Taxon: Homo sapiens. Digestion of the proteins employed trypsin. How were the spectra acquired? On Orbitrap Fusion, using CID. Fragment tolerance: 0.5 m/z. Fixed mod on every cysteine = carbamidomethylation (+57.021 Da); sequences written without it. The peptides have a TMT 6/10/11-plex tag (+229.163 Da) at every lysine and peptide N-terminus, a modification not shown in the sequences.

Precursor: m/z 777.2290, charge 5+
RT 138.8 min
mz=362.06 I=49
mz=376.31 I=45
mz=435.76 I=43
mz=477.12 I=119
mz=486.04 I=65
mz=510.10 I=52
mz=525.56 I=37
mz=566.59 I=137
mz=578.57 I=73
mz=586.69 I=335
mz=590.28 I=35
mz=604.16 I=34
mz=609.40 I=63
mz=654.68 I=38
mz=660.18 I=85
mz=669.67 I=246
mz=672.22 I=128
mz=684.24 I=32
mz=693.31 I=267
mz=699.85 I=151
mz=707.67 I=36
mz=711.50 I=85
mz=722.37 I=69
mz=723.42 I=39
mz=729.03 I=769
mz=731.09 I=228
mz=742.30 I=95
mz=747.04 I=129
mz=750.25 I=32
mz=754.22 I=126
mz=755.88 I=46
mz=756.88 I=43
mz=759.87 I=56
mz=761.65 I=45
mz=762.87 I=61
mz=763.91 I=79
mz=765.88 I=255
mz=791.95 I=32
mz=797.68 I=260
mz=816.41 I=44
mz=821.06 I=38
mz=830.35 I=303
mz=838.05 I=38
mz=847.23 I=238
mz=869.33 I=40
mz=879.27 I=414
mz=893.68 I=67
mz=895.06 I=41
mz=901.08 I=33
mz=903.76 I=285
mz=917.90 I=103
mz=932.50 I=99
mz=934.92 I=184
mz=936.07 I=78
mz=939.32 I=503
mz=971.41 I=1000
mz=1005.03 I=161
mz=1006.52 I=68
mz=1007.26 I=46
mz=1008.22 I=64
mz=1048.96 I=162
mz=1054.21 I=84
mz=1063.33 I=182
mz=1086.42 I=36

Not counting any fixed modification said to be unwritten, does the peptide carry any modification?
No modification to report.

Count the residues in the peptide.
Number of residues: 27.

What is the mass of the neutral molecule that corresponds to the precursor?
In daltons, 3881.109, from (m/z − 1.00728) × 5.

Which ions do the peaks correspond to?
376.31 is y1, 711.50 is y8²⁺, 747.04 is y9²⁺, 847.23 is y11²⁺, 903.76 is y12²⁺, 939.32 is y13²⁺, 672.22 is y14³⁺, 917.90 is y21³⁺, 566.59 is b6²⁺, 765.88 is b10²⁺, 830.35 is b11²⁺, 934.92 is b13²⁺, 669.67 is b14³⁺, 693.31 is b15³⁺, 731.09 is b16³⁺, 742.30 is y16³⁺ or b3-NH3, 797.68 is y10²⁺ or b18³⁺

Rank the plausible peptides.
KDGQMLPGEDEPLHALVTANTMENVKK, probability 98%

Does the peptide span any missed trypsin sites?
No cut occurred after K1 and K26, so the count is 2.

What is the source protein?
Splicing factor 1 (SF1, Q15637), residues 191 to 217.

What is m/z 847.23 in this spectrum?
The ion at m/z 847.23 is y11²⁺, corresponding to the last 11 residues (VTANTMENVKK), charge 2+.

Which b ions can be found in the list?
b6, b10, b11, b13, b14, b15 and b16.